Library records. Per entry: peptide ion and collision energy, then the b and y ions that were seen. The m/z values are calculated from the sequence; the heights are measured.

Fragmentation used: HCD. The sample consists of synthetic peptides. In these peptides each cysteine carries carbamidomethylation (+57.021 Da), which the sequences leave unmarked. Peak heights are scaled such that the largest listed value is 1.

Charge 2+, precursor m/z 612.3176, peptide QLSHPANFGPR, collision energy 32
758.394/1.000 y7
982.485/0.270 y9
448.225/0.130 b8²⁺
895.453/0.130 y8
175.119/0.090 y1
242.150/0.050 b2
329.193/0.040 y3
491.746/0.040 y9²⁺
590.305/0.040 y5
661.342/0.040 y6
379.701/0.020 y7²⁺
466.241/0.010 b4
476.262/0.010 y4

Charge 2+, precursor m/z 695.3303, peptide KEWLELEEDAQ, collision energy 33
147.076/1.000 y1
218.114/0.250 y2
686.351/0.150 b5
557.308/0.130 b4
799.435/0.120 b6
1172.547/0.100 b9
928.477/0.090 b7
258.145/0.070 b2
444.224/0.070 b3
1243.584/0.050 b10
333.140/0.040 y3
1057.520/0.040 b8
462.183/0.030 y4
591.226/0.020 y5
704.310/0.010 y6

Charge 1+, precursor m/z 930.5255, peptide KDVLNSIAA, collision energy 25
770.441/1.000 b7
841.478/0.610 b8
456.282/0.200 b4
657.357/0.200 b6
570.325/0.080 b5
588.335/0.060 y6

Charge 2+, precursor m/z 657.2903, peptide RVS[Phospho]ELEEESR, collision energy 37
262.151/1.000 y2
175.119/0.360 y1
891.405/0.230 y7
520.236/0.220 y4
762.363/0.210 y6
391.194/0.190 y3
256.177/0.150 b2
649.279/0.110 y5
552.218/0.040 b4
923.387/0.040 b7

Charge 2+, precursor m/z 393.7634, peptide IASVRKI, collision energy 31
673.436/1.000 y6
602.398/0.830 y5
185.128/0.140 b2
337.221/0.120 y6²⁺
515.366/0.080 y4
655.425/0.080 b6
301.703/0.060 y5²⁺
260.197/0.030 y2
416.298/0.030 y3
132.102/0.020 y1
328.216/0.020 b6²⁺

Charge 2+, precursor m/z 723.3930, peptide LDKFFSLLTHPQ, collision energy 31
381.188/1.000 y3
504.282/0.330 b4
482.236/0.280 y4
942.504/0.260 y8
795.436/0.250 y7
244.129/0.140 y2
357.213/0.130 b3
609.338/0.130 y10²⁺
1089.573/0.120 y9
651.350/0.110 b5
595.320/0.100 y5
708.404/0.080 y6
851.466/0.080 b7
1065.598/0.070 b9
964.550/0.060 b8
738.382/0.050 b6

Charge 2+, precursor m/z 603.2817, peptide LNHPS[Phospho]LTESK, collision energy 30
365.193/1.000 b3
489.718/0.730 y8²⁺
234.145/0.650 y2
841.370/0.460 y7
147.113/0.260 y1
546.740/0.220 y9²⁺
228.134/0.130 b2
978.429/0.130 y8
464.235/0.110 y4
972.419/0.080 b8
1059.451/0.080 b9
530.229/0.070 b9²⁺